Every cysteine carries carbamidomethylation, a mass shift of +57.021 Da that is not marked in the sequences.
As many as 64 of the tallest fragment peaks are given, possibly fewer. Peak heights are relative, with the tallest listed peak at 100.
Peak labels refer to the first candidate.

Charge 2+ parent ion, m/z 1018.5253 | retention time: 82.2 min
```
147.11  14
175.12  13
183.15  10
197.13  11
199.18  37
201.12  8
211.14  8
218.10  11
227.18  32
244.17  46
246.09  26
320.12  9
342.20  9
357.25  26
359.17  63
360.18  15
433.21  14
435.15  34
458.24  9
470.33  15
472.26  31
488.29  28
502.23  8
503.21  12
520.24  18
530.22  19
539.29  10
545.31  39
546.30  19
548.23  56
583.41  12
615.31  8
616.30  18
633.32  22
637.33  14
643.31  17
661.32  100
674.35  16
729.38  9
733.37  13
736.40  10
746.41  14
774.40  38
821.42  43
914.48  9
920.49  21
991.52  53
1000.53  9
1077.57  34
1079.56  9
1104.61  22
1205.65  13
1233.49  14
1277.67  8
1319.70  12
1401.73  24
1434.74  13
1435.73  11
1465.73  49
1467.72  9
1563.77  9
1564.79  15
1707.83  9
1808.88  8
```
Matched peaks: {"991.52": "y9", "821.42": "y7", "545.31": "y5", "199.18": "a2", "227.18": "b2", "488.29": "y4", "1104.61": "y10", "920.49": "y8", "674.35": "y6", "147.11": "y1", "433.21": "int VFEG", "1434.74": "y13", "1205.65": "y11", "1319.70": "y12", "1563.77": "y14", "1707.83": "y16", "1808.88": "y17"}
Possible sequences: {"LITGSEDNTIAVFEGPPFK isolated at M+1": "90%"}
Modified residues: none | Formula: C93H143N21O30 | Theoretical neutral mass: 2034.0310 Da | Bond coverage: 14 of 18 | Residues whose order the peaks leave open: G4-S5, P16-F18

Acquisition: Organism: Nasonia vitripennis. Proteolysis: trypsin. Mass spectrometer used: Q Exactive HF.